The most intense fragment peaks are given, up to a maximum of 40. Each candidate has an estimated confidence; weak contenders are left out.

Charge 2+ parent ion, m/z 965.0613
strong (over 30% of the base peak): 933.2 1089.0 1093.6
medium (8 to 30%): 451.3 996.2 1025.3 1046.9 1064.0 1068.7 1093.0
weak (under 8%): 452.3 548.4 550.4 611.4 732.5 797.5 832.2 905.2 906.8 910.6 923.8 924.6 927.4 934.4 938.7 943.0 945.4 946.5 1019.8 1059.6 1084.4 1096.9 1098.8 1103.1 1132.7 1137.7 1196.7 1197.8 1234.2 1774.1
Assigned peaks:
  451.3 y_1
  611.4 y_2
  797.5 y_4
  910.6 y_5
  1137.7 y_7
  452.3 b_1
  906.8 b_5
  1019.8 b_6
  1132.7 b_7
Suggested sequence: [+304.2071]-M[+15.9949]ININILSVC[+57.0215]K[+304.2071]
Certainty: very likely
Mods: a TMTpro tag on the N-terminus, oxidation on M1, carbamidomethylation on C10 and a TMTpro tag on K11
Formula: C72[13C]14H151N17[15N]4O23S2
Calculated mass: 1928.1084 Da
Precursor error: -0.2 ppm
Bond coverage: 7 of 10
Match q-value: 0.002
Protein match: Very-long-chain 3-oxoacyl-CoA reductase (HSD17B12, Q53GQ0)
Location: 157-167
Organism: Homo sapiens
Neutral mass: 1928.108 Da
Residues whose order the peaks leave open: I2-I4, S8-V9

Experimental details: Sample: Homo sapiens. The sample: material: retina (macular punch inferior to fovea); mixed in multiplex: post-mortem interval 12 h and 18 h, 7 donors; fraction: high pH fraction 40% acetonitrile. Enzyme: trypsin. Instrument: Orbitrap Eclipse; fragmentation: CID. Fragments were measured at unit resolution, so match them within 0.5 m/z.